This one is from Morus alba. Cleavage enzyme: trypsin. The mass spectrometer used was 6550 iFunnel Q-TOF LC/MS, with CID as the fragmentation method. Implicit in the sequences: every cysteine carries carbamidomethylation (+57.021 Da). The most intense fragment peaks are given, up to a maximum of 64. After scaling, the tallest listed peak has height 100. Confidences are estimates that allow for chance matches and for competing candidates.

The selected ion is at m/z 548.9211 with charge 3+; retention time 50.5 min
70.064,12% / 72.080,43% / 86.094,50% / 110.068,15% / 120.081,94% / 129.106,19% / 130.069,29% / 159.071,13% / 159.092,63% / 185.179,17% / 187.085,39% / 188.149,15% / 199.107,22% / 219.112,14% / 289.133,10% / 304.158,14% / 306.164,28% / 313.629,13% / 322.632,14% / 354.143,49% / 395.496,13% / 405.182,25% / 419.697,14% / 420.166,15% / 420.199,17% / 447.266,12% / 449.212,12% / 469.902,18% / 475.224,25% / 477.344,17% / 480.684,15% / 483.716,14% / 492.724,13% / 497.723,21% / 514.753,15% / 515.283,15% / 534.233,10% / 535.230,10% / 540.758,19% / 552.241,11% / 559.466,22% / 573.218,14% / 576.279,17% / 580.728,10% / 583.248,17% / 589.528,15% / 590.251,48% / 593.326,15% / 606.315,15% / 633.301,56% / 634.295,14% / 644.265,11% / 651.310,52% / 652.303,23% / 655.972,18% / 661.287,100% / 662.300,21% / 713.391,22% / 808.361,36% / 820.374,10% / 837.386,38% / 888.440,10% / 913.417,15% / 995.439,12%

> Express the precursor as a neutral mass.
1643.741 Da. Working: subtract the proton mass 1.00728 from the m/z, then multiply by 3.

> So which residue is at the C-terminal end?
R (arginine).

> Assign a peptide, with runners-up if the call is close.
- DHTPTVWFADNGER (0.99)

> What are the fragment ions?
[(661.287, "y6"), (120.081, "imm(F)"), (159.092, "imm(W)"), (633.301, "b6-H2O"), (651.310, "b6"), (354.143, "b3"), (590.251, "y5"), (72.080, "imm(V)"), (837.386, "b7"), (808.361, "y7"), (475.224, "y4"), (199.107, "int(TP)"), (497.723, "y8++"), (662.300, "b12-H2O++"), (110.068, "imm(H)"), (322.632, "y6-NH3++"), (304.158, "y2"), (219.112, "int(FA)"), (573.218, "y5-NH3"), (492.724, "b8++"), (70.064, "imm(P)"), (644.265, "y6-NH3"), (552.241, "b5"), (534.233, "b5-H2O")]